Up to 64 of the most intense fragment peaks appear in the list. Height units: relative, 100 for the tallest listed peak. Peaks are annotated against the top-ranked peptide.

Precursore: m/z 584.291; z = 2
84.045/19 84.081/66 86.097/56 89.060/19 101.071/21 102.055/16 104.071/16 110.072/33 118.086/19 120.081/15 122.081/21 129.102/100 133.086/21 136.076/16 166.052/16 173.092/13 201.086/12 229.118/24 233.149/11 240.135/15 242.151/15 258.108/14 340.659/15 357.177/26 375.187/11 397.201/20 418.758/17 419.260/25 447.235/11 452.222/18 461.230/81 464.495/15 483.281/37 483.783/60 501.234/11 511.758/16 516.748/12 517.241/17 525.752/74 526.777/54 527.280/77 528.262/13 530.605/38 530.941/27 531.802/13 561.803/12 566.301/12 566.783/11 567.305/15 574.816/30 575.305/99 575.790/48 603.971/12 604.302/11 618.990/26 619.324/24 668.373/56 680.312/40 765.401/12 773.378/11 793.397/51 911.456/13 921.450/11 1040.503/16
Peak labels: 118.086 is y1 +V, 375.187 is y3 +QE, 680.312 is b5, 340.659 is b5(2+), 793.397 is b6 +L, 397.201 is b6(2+), 921.450 is b7 +Q, 461.230 is b7(2+), 525.752 is b8(2+) +E, 229.118 is y2-H2O, 357.177 is y3-H2O, 452.222 is b7-H2O(2+), 516.748 is b8-H2O(2+), 517.241 is b8-NH3(2+), 102.055 is a1, 765.401 is a6, 84.045 is Imm-E-H2O, 86.097 is Imm-L/I, 101.071 is Imm-Q, 110.072 is Imm-H
Putative peptide: EERQHLQEV
Certainty: 0.80
Lower-ranked matches: ERQEHIQEV, probability 0.10

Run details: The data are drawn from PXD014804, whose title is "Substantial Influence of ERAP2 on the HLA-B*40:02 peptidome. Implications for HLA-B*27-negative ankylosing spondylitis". Origin (species): Homo sapiens. Sample details: strain: HMy2.C1R transfected with HLA-B*40:02; material: B lymphoblastoid cells; extract: HLA class I-bound peptides (W6/32 immunoaffinity, acid elution). No protease digestion was performed before the peptides were measured. Peptides were fragmented with HCD and the spectra were recorded on Q Exactive.